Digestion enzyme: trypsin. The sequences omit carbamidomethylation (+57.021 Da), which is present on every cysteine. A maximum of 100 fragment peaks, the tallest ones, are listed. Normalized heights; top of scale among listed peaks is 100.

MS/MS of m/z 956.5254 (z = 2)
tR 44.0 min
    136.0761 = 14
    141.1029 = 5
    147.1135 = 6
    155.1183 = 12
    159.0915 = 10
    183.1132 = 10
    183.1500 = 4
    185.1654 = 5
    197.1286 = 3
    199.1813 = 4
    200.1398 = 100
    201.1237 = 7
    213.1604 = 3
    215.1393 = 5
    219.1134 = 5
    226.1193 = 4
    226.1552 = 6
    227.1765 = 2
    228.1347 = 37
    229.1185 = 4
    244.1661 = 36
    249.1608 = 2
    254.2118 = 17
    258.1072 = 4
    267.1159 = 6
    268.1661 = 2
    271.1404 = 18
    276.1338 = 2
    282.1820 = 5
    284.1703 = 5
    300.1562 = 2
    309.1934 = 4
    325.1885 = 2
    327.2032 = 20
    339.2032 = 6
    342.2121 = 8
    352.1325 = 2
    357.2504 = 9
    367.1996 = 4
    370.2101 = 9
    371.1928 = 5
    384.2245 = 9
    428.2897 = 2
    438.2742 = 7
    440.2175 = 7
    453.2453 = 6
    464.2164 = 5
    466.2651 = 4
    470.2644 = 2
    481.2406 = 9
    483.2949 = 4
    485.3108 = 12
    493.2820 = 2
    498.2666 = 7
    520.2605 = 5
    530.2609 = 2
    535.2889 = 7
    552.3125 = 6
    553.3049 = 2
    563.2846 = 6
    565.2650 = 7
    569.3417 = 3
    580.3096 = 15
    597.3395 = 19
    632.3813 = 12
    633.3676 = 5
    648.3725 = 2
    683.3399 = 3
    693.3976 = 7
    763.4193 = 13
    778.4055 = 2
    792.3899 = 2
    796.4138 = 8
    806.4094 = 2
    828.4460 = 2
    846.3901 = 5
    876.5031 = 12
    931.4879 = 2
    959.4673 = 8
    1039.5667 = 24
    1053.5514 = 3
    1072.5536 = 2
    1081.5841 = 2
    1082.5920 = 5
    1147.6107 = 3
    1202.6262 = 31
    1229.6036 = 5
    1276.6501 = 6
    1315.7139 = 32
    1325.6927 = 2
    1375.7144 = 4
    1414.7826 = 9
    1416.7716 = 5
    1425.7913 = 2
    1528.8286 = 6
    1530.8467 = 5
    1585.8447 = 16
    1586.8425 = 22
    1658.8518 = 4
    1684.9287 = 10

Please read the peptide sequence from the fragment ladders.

Precursor (2+) at m/z 956.5254: neutral mass 1911.036 Da.

y-ion ladder, read starting at the C-terminus, from H2O plus a proton (19.018):
y1 147.1135: +128.0957 = K
y2 244.1661: +97.0526 = P
y3 357.2504: +113.0843 = L/I
y4 428.2897: +71.0393 = A
y5 485.3108: +57.0211 = G
y6 632.3813: +147.0705 = F
y7 763.4193: +131.0380 = M
y8 876.5031: +113.0838 = L/I
y9 1039.5667: +163.0636 = Y
y10 1202.6262: +163.0595 = Y
y11 1315.7139: +113.0877 = L/I
y12 1414.7826: +99.0687 = V
y13 1528.8286: +114.0460 = N
y14 1585.8447: +57.0161 = G
y15 1684.9287: +99.0840 = V
Spacing between the final y ion and MH+: 227.11 = possibly L/I + N, or Q + V

b ions in order from the N-terminus, measured from a proton (1.007):
b2 228.1347: +227.1274 = possibly A + R, or L/I + N, or Q + V
b3 327.2032: +99.0685 = V
b4 384.2245: +57.0213 = G
b5 498.2666: +114.0421 = N
b6 597.3395: +99.0729 = V

Reading, N- to C-terminus: [227.1274]VGNVLYYLMFGALPK (unresolved stretches are given as masses). Mass does not tell L from I, so L stands for either.

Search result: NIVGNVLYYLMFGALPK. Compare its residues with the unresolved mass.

- NI: calculated 227.127, observed 227.1274
Peptide mass: 1911.033 Da (calculated).

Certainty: confident
Fragment assignments:
- imm(Y), 136.0761
- y1, 147.1135
- int IV-CO, 185.1654
- a2, 200.1398
- int IV, 213.1604
- y2-H2O, 226.1552
- b2, 228.1347
- y2, 244.1661
- int VGN, 271.1404
- int FGA, 276.1338
- int ALP, 282.1820
- b3-H2O, 309.1934
- b3, 327.2032
- int GALP, 339.2032
- y3, 357.2504
- b4-NH3, 367.1996
- int VGNV, 370.2101
- b4, 384.2245
- y4, 428.2897
- int LYY, 440.2175
- b5-NH3, 481.2406
- y5, 485.3108
- b5, 498.2666
- int LYYL, 553.3049
- a6, 569.3417
- b6-NH3, 580.3096
- b6, 597.3395
- y6, 632.3813
- b7-NH3, 693.3976
- y7, 763.4193
- y8, 876.5031
- y9, 1039.5667
- y10, 1202.6262
- y11, 1315.7139
- y12, 1414.7826
- y13, 1528.8286
- y14, 1585.8447
- y14 isotope, 1586.8425
- y15, 1684.9287